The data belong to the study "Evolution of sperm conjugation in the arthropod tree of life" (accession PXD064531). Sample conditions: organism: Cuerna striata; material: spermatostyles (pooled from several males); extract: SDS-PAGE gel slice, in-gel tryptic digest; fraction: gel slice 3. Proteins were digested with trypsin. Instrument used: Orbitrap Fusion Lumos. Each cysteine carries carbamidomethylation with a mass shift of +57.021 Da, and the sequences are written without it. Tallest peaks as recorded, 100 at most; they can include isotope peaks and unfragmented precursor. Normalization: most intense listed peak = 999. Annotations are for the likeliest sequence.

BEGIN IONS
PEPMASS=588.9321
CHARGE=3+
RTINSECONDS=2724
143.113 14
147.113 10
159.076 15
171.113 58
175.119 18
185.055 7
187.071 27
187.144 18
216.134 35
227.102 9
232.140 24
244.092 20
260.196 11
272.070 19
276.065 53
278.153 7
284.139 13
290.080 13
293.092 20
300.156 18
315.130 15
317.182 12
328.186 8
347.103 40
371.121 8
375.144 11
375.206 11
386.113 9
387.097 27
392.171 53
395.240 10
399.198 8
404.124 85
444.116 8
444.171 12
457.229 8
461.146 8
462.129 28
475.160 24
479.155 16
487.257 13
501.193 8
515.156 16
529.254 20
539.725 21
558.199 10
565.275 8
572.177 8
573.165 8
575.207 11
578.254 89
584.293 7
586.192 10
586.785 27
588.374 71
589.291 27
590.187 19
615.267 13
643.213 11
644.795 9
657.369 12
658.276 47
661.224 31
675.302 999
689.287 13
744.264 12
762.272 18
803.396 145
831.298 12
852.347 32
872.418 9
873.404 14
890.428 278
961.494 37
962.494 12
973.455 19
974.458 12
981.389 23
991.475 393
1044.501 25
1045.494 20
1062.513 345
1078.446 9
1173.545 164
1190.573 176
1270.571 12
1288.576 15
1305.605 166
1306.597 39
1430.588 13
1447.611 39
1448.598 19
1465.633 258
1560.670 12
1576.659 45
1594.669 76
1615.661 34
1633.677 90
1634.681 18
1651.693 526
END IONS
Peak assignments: y1 +R 175.119, y2 +G 232.140, y3 +C 392.171, y4 +W 578.254, y5 +P 675.302, y6 +K 803.396, y7 +S 890.428, y8 +T 991.475, y9 +A 1062.513, y10 +Q 1190.573, y11 +D 1305.605, y12 +C 1465.633, y13 +E 1594.669, y14 +G 1651.693, b2 +IG 171.113, b3 +E 300.156, b5 +CD 575.207, y3-NH3 375.144, y5-NH3 658.276, y7-H2O 872.418, y7-NH3 873.404, y9-H2O 1044.501, y10-NH3 1173.545, y10-H2O^2 586.785, y11-NH3 1288.576, y11-NH3^2 644.795, y12-H2O 1447.611, y13-H2O 1576.659, y14-H2O 1633.677, GE-CO internal 159.076, GE internal 187.071, SK internal 216.134, DQ internal 244.092, EC-H2O internal 272.070, CD internal 276.065, PW internal 284.139, EC internal 290.080, DQA internal 315.130, TSK internal 317.182, GEC internal 347.103, CDQ internal 404.124, PWC internal 444.171, GECD internal 462.129, CDQA internal 475.160, PWCG internal 501.193, y14-H2O iso1 1634.681
Ranked matches:
1. IGECDQATSKPWCGR 99%
Modifications: only the fixed ones; Precursor error: +1.4 ppm; From protein: Uncharacterized protein (g.23122, A0A1B6FGV6); Position in protein: 35-49